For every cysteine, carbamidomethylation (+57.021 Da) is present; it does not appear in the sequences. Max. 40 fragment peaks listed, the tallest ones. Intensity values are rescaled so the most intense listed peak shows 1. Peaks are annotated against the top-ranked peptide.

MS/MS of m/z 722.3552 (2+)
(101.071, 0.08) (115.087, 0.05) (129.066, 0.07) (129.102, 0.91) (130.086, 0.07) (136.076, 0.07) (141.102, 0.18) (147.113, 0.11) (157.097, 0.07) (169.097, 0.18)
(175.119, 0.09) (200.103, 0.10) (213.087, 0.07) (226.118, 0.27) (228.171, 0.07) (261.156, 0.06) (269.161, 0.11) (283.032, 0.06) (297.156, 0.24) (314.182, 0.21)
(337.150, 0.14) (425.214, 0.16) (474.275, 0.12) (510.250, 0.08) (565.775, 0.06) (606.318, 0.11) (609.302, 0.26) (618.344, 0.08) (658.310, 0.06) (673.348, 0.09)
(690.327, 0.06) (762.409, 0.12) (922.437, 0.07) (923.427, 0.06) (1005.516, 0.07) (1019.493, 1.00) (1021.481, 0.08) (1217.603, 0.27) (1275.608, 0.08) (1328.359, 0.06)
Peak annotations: imm(Q) (101.071) | internal-AG (129.066) | internal-GV-CO (129.102) | a2 (141.102) | internal-GV (157.097) | b2 (169.097) | y1 (175.119) | internal-AQ (200.103) | b3 (226.118) | a4 (269.161) | b4 (297.156) | b5 (425.214) | y10²⁺ (510.250) | y6 (606.318) | y8 (762.409) | y9 (922.437) | y10 (1019.493) | y13 (1275.608)
Hits: {"PAGAQPCGVTSATAR": "99%"}
Chemical formula: C58H98N20O21S; Precursor mass error: +1.5 ppm; Explained intensity: 64%; Bonds covered: 8 of 14; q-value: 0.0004; Protein match: Nuclear pore complex protein Nup153 (ptdss1b, A0A671U210); Protein's organism: Sparus aurata

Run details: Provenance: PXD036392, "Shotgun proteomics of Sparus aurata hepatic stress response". Organism(s): Sparus aurata. Liver proteins extracted in urea/thiourea/CHAPS, cleaned up, SP3 digestion with Trypsin/LysC; 500 ng peptides on nanoLC (50 cm C18 EASY-Spray) coupled to Q Exactive, positive-mode DDA top-10 HCD, label-free. The sample: material: liver; trial: hypoxia; time: 48 h. Proteins were cut into peptides with trypsin. The measurements were made on Q Exactive.